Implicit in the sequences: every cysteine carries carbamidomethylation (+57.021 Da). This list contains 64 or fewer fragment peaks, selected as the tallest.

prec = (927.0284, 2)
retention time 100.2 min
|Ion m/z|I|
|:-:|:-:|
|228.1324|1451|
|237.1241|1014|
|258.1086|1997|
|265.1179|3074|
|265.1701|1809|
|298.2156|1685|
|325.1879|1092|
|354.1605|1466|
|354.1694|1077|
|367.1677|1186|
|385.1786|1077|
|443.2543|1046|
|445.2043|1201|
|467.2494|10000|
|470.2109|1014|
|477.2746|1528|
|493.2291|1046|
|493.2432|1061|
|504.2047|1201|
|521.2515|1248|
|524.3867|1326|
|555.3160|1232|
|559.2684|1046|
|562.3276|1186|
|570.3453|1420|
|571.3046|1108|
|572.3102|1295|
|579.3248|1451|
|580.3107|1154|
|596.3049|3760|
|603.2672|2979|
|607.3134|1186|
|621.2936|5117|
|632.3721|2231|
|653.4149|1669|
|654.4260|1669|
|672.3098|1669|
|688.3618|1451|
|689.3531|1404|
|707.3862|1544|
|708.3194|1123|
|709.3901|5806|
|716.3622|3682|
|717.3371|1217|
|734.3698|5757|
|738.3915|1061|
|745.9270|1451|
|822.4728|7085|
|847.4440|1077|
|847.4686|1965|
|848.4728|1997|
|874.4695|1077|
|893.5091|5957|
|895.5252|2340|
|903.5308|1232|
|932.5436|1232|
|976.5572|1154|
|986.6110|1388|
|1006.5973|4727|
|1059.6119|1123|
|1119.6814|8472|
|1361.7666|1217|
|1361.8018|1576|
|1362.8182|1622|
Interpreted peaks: 596.3049 is y5, 709.3901 is y6 +I, 822.4728 is y7 +L, 893.5091 is y8 +A, 1006.5973 is y9 +L, 1119.6814 is y10 +I, 1361.8018 is y12 +EI, 265.1179 is b2 +TY, 621.2936 is b5 +VQE, 734.3698 is b6 +I, 847.4440 is b7 +I, 603.2672 is b5-18, 716.3622 is b6-18, 717.3371 is b6-17, 237.1241 is a2, 228.1324 is internal VQ, 258.1086 is internal QE, 298.2156 is internal ILA
Sequence: TYVQEIILALIQGYTK
Confidence in the match: 0.99
Could also be: none
Formula: C87H141N19O25 | Calculated mass: 1852.0346 Da | Precursor mass error: +4.1 ppm | Matched intensity: 48% | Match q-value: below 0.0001 | Measured neutral mass: 1852.042 Da

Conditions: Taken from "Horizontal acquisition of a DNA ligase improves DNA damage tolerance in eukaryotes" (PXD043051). The sample is from Adineta vaga. Conditions of this sample: material: whole animal soluble protein extract. Digestion was done with trypsin. The peptides were measured on timsTOF Pro.